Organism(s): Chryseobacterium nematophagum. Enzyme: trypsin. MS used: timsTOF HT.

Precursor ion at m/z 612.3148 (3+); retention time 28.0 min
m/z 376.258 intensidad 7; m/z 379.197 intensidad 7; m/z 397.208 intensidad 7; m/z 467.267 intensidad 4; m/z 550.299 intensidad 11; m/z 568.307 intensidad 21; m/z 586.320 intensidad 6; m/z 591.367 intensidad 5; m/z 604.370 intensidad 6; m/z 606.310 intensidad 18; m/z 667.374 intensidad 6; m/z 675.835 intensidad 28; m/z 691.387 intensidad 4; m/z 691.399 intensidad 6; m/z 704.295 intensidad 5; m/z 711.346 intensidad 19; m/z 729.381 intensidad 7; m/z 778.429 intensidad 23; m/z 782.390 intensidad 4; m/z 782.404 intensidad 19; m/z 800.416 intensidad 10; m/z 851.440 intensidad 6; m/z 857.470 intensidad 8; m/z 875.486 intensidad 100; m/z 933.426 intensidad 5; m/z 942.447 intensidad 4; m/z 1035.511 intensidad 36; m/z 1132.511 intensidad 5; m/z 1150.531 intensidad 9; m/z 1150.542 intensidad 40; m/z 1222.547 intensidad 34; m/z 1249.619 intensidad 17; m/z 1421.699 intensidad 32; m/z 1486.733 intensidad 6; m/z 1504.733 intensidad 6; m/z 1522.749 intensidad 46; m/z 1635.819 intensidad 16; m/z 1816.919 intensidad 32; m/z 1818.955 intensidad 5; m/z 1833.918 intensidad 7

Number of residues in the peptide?
17 residues long.

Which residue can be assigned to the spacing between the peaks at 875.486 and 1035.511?
A difference of 160.025 is observed; it matches cysteine (C) with carbamidomethylation, residue mass 160.031.

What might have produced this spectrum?
QAITATVDC(+57.02)PSSDITKK
Match probability: 0.99
Lower-ranked matches: none

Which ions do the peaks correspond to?
y3 376.26, b4-NH3 397.21, b5-H2O 467.27, b6-H2O 568.31, b6 586.32, y5 604.37, prec-H2O(3+) 606.31, b7-H2O 667.37, y12(2+) 675.84, y6 691.40, y13(2+) 711.35, y7 778.43, b8-H2O 782.40, b8 800.42, y8-H2O 857.47, y8 875.49, b9-H2O 942.45, y9 1035.51, y10-H2O 1132.51, y10 1150.54, y11 1249.62, y13 1421.70, y14-H2O 1504.73, y14 1522.75, y15 1635.82

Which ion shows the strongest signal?
What appears at m/z 875.486 is y8, namely the last 8 residues (PSSDITKK), charge 1+.

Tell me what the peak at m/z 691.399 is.
The signal at m/z 691.399 is annotated y6: the last 6 residues (SDITKK), charge 1+.

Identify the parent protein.
T9SS C-terminal target domain-containing protein (D1632_13480, A0A3M7L7M7), residues 823 to 839; it is shared, with other genes numbering 1.

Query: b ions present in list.
b6 and b8.